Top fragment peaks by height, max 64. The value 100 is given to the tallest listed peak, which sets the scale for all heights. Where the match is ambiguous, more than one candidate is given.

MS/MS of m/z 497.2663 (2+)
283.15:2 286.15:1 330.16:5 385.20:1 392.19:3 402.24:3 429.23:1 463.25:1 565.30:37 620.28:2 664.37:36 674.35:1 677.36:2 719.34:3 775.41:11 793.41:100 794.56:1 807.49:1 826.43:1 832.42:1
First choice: SIEVYVQR (confidence 0.99)
Modified residues: none; Molecular formula: C44H72N12O14; Calculated monoisotopic mass: 992.5291 Da; Bond coverage: 4 of 7; Protein: Clathrin heavy chain (PDIGIT_LOCUS14676, A0A9W4XRF2); Species: Periconia digitata; Neutral mass: 992.518 Da; Order taken from the database: S1-I2, V6-R8
Fragment matches: y3 = 402.24, y4 = 565.30, y4^2 = 283.15, y5 = 664.37, y6 = 793.41, b3 = 330.16, b4 = 429.23, y2-17 = 286.15, y6-18 = 775.41

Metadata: Organism: Periconia digitata. Sample details: strain: Y3 (CNCM I-4278); material: mycelium. Digest: trypsin. Spectra were acquired on timsTOF Pro.